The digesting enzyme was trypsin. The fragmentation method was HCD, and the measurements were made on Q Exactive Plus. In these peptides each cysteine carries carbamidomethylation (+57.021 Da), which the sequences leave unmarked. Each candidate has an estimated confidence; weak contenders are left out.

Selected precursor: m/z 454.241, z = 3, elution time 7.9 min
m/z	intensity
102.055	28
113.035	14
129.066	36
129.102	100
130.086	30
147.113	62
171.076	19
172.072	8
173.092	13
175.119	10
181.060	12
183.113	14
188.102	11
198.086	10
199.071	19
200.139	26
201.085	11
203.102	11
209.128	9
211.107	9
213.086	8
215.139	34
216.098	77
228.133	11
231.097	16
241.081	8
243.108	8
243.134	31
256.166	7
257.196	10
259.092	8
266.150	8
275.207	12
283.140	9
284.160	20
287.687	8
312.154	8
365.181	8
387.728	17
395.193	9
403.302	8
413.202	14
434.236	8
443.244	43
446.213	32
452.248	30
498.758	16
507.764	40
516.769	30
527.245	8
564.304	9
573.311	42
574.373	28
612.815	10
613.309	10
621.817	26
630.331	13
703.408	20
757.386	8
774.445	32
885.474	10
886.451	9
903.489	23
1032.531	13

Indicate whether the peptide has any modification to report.
None to report.

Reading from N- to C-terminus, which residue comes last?
It is lysine (K).

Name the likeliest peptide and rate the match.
{"TNLEEAEGNKKK": 0.99}

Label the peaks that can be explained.
147.113 y1, 275.207 y2, 403.302 y3, 287.687 y5++, 703.408 y6, 774.445 y7, 387.728 y7++, 903.489 y8, 452.248 y8++, 1032.531 y9, 516.769 y9++, 573.311 y10++, 630.331 y11++, 216.098 b2, 129.102 y1-H2O, 130.086 y1-NH3, 257.196 y2-H2O, 885.474 y8-H2O, 443.244 y8-H2O++, 507.764 y9-H2O++, 564.304 y10-H2O++, 621.817 y11-NH3++, 198.086 b2-H2O, 199.071 b2-NH3, 312.154 b3-NH3, 188.102 a2, 172.072 internal GN, 173.092 internal EA-CO, 200.139 internal NL-CO, 201.085 internal EA, 215.139 internal LE-CO, 228.133 internal NL, 231.097 internal EE-CO, 241.081 internal EE-H2O, 243.134 internal LE, 259.092 internal EE, 102.055 Imm-E

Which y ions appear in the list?
y1, y2, y3, y5, y6, y7, y8, y9, y10 and y11.

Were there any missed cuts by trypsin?
2, on the C-terminal side of K10 and K11.

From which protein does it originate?
ATP synthase epsilon chain, chloroplastic (atpE, P06285), residues 100 to 111.

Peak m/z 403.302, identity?
For m/z 403.302, the assignment is y3: the last 3 residues (KKK), charge 1+.